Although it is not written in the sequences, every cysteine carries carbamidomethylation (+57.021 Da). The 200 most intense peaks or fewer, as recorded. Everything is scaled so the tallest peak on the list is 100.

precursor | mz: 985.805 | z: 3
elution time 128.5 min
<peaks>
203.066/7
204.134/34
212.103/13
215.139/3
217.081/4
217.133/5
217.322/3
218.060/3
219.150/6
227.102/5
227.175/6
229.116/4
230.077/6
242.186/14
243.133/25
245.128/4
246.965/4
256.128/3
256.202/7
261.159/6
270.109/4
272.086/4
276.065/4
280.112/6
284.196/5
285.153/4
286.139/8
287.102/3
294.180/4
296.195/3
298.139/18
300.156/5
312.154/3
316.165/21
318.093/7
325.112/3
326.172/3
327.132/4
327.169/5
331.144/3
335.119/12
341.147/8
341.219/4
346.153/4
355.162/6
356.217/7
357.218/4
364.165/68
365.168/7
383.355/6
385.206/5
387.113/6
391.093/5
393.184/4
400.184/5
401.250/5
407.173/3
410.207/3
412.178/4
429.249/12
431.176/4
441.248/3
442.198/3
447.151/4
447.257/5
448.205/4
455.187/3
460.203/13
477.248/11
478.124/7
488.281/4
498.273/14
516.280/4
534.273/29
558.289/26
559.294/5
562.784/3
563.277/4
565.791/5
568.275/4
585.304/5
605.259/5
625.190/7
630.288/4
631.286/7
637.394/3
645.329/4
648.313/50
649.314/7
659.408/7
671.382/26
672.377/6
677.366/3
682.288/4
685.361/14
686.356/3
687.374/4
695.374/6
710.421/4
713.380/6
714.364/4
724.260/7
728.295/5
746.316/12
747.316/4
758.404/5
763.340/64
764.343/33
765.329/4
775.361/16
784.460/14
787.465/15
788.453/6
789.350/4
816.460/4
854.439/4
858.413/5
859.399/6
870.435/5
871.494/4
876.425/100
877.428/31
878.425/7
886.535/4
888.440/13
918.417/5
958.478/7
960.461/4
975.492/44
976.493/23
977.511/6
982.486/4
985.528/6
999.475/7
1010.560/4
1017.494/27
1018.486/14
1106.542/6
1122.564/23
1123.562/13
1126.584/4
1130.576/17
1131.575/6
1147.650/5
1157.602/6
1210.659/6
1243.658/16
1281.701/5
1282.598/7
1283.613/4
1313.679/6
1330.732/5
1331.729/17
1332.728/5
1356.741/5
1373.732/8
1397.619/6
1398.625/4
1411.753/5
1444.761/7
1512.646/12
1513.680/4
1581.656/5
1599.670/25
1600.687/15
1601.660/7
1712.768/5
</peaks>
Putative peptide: VADSSPFALELLISDDCFVLDNGLCGK
ID confidence: 99%
Mods: only the fixed ones | Molecular formula: C129H203N31O44S2 | Theoretical neutral mass: 2954.4042 Da | Share of listed intensity explained: 61% | Bond coverage: 20 of 26 | Protein match: Macrophage-capping protein (CAPG, P40121) | Protein's organism: Homo sapiens | Observed mass: 2954.393 Da | Order taken from the database: V1-D3, P6-A8, G26-K27
Explained peaks: 203.07: internal DS, 204.13: y2, 215.14: internal LE-28, 217.13: internal PF-28, 218.06: internal CG, 227.18: internal LL, 229.12: internal LD, 230.08: internal DN, 243.13: internal LE, 245.13: internal PF, 276.07: internal DC, 285.15: internal NGL, 286.14: b3, 316.17: internal PFA, 318.09: internal SDD, 331.14: internal GLC, 346.15: y3-18, 355.16: b4-18, 356.22: internal LEL, 357.22: internal LEL M+1, 364.17: y3, 365.17: y3 M+1, 391.09: internal DDC, 400.18: internal LDNG, 407.17: internal CFV, 429.25: internal PFAL, 431.18: internal ISDD, 442.20: b5-18, 460.20: b5, 477.25: y4, 478.12: internal SDDC, 534.27: y5, 558.29: internal PFALE, 559.29: internal PFALE M+1, 631.29: y6-17, 648.31: y6, 649.31: y6 M+1, 746.32: y7-17, 747.32: y7-17 M+1, 763.34: y7, 764.34: y7 M+1, 775.36: b8, 858.41: y8-18, 859.40: y8-17, 870.44: b9-18, 876.43: y8, 877.43: y8 M+1, 878.43: y8 M+2, 888.44: b9, 975.49: y9, 976.49: y9 M+1, 999.48: b10-18, 1017.49: b10, 1122.56: y10, 1123.56: y10 M+1, 1130.58: b11, 1131.58: b11 M+1, 1243.66: b12, 1282.60: y11, 1356.74: b13, 1397.62: y12, 1398.63: y12 M+1, 1512.65: y13, 1581.66: y14-18, 1599.67: y14, 1712.77: y15

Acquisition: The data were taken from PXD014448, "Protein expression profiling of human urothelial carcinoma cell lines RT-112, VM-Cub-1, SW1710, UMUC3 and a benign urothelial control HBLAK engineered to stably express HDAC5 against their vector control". Sample: Homo sapiens. The sample: strain: SW1710; material: cultured cells; genotype: empty vector control; health: urothelial carcinoma; medium: DMEM GlutaMAX with 10% fetal calf serum. For digestion, trypsin was used. MS instrument: Q Exactive | fragmentation: HCD.